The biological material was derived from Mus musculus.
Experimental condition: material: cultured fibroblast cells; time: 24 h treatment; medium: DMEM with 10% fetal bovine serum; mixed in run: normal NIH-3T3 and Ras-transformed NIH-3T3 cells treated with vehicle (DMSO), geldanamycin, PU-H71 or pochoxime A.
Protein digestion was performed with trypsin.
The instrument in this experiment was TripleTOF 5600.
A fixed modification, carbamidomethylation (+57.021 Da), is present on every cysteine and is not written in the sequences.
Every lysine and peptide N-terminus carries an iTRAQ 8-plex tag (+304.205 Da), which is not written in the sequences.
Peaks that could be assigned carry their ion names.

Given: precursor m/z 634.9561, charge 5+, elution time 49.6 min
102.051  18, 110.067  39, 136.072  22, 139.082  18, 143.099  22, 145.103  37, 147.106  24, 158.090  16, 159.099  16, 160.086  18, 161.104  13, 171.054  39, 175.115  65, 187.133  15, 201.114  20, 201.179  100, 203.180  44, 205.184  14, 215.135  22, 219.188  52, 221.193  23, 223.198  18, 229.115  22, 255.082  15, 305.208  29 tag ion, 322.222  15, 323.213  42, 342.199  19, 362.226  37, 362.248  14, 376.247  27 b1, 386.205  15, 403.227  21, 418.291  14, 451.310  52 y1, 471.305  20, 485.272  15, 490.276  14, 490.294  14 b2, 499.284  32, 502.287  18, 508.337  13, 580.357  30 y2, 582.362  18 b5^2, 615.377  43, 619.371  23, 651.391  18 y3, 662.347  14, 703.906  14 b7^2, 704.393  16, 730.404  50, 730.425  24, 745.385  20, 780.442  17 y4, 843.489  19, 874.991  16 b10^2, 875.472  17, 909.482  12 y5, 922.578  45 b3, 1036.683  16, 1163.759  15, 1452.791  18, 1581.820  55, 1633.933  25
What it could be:
  ANKLQNELDNVSTLLEEAEK, 0.99
PTMs: only the fixed ones | Molecular formula: C116[13C]21H232N35[15N]3O46 | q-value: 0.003 | Protein: Myosin-10 (Myh10, Q61879) | Location: 1282-1301